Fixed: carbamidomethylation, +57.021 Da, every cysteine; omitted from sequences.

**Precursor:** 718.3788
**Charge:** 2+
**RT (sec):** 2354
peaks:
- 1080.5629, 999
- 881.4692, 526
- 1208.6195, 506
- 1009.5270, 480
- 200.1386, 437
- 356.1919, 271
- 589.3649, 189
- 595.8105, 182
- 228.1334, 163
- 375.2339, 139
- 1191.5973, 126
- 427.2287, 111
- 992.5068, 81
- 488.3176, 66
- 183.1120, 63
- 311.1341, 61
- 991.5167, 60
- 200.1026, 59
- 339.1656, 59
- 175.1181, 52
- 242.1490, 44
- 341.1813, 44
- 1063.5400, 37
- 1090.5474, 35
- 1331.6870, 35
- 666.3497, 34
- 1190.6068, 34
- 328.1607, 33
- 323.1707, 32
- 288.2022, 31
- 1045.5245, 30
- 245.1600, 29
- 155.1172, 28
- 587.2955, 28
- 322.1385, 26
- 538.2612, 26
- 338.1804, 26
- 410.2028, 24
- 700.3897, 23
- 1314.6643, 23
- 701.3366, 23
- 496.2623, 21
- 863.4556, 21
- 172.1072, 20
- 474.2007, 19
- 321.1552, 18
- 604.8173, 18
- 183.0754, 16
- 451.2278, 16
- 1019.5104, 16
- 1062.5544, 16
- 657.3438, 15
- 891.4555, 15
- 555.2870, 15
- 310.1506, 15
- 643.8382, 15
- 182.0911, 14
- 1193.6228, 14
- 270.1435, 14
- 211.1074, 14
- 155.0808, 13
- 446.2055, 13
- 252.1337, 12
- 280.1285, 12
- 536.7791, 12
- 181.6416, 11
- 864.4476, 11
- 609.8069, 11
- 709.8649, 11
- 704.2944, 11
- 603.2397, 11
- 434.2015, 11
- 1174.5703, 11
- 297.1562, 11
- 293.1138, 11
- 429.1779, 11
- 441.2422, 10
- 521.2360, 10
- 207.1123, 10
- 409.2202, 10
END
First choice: NLQAQYETLSLR
ID confidence: firm
Mods: none
Formula: C62H102N18O21
Theoretical neutral mass: 1434.7467 Da
Bonds covered: 9 of 11
From protein: Target of rapamycin complex 1 subunit KOG1 (KOG1, P38873)
Position in protein: 131-142
Fragment annotation: [(172.1072, "int. QA-28"), (175.1181, "y1"), (200.1026, "int. QA"), (200.1386, "a2"), (211.1074, "b2-17"), (228.1334, "b2"), (242.1490, "int. LQ"), (288.2022, "y2"), (293.1138, "int. YE"), (328.1607, "int. QAQ"), (338.1804, "b3-18"), (339.1656, "b3-17"), (356.1919, "b3"), (375.2339, "y3"), (409.2202, "b4-18"), (410.2028, "b4-17"), (427.2287, "b4"), (441.2422, "y7^2"), (488.3176, "y4"), (496.2623, "y8-18^2"), (538.2612, "b5-17"), (555.2870, "b5"), (589.3649, "y5"), (595.8105, "y10-18^2"), (604.8173, "y10^2"), (700.3897, "y6-18"), (709.8649, "p-17^2"), (863.4556, "y7-18"), (864.4476, "y7-17"), (881.4692, "y7"), (991.5167, "y8-18"), (992.5068, "y8-17"), (1009.5270, "y8"), (1062.5544, "y9-18"), (1063.5400, "y9-17"), (1080.5629, "y9"), (1190.6068, "y10-18"), (1191.5973, "y10-17"), (1208.6195, "y10")]

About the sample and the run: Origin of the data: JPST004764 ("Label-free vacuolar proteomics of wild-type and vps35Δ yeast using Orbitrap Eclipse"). Species of origin: Saccharomyces cerevisiae. The sample: strain: BY4741; material: isolated vacuoles; genotype: vps35 deletion; time: stationary phase. Digestion: trypsin. Mass spectrometer: Orbitrap Eclipse. Fragmentation method: HCD.